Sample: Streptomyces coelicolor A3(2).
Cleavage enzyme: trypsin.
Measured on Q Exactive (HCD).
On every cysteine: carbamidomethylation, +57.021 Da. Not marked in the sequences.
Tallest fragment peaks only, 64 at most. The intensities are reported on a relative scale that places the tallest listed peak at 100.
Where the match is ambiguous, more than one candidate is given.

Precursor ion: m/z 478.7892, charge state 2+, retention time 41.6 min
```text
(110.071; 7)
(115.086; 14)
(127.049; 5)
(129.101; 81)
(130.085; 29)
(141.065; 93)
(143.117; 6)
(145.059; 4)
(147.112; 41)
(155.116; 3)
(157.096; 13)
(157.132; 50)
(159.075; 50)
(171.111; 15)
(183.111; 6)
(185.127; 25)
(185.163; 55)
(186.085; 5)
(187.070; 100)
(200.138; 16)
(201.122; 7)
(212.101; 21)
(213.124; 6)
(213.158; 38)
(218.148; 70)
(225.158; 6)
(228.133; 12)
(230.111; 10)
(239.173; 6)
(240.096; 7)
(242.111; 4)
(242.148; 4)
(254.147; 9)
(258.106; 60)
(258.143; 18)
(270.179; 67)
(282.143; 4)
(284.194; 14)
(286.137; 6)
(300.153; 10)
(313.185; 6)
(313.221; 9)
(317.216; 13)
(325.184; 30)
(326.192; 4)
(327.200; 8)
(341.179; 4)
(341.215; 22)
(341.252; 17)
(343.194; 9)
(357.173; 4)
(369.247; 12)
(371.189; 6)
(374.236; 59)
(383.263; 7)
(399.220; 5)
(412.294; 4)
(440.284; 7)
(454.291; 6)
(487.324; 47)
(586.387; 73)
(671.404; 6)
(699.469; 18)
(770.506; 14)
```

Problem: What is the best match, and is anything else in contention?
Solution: ADAIVIGVAK, 99%

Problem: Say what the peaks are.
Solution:
187.070: b2
129.101: y1-H2O
586.387: y6
218.148: y2
270.179: int VIG
258.106: b3
374.236: y4
185.163: int IV-CO
159.075: a2
157.132: int AI-CO
487.324: y5
147.112: y1
213.158: int IV
130.085: y1-NH3
185.127: int AI
341.215: int IGVA
699.469: y7
200.138: y2-H2O
171.111: int IG
284.194: int AIV
770.506: y8
157.096: int GV
317.216: y3
228.133: int GVA
369.247: int VIGV
230.111: a3
300.153: int DAI
343.194: a4
383.263: int IVIG
201.122: y2-NH3
240.096: b3-H2O
143.117: int IG-CO
371.189: b4
399.220: int DAIV

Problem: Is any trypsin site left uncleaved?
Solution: No missed sites.

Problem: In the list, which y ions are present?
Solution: y1, y2, y3, y4, y5, y6, y7 and y8.

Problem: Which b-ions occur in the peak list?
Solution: b2, b3 and b4.